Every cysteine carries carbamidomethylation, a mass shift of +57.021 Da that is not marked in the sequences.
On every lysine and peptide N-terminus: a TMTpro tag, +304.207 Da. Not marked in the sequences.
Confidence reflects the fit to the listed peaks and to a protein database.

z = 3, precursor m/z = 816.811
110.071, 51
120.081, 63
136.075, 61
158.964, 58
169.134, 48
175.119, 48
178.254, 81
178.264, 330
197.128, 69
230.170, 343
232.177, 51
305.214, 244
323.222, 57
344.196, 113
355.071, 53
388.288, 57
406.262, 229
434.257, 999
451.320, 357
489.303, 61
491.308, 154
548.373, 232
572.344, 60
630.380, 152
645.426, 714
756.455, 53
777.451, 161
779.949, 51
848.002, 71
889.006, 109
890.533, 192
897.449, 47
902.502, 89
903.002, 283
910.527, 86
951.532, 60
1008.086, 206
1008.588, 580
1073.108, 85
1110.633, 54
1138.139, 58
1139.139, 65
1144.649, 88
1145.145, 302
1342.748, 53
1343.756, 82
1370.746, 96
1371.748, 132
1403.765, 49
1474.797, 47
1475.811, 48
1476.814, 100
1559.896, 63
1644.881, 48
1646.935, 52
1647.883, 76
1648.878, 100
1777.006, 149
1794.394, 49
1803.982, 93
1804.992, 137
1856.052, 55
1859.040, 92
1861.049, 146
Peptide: EPVFIPRPGITYEPPK (high, 99%)
PTMs: only the fixed ones
Theoretical neutral mass: 2447.4074 Da
Share of listed intensity explained: 48%
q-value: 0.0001
Organism: Mus musculus
Measured neutral mass: 2447.411 Da
Ion assignments:
451.32,y1
548.37,y2
645.43,y3
779.95,y11++
1008.09,y15++
434.26,b1
630.38,b3
777.45,b4
890.53,b5
572.34,b7++
756.46,b11++
1803.98,b13
902.50,b13++
406.26,a1
169.13,PV-CO internal
197.13,PV internal
344.20,PVF internal
120.08,imm(F)
136.08,imm(Y)
305.21,tag ion
1804.99,b13 isotope

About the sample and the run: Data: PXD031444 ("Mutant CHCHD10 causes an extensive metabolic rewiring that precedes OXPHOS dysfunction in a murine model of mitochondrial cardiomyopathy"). The sample material stems from Mus musculus. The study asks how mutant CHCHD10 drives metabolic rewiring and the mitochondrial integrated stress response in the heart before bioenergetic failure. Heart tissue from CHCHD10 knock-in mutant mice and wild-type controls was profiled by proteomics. Recorded for this sample: material: heart. Protease used: trypsin. Instrument: Orbitrap Fusion Lumos; fragmentation: HCD.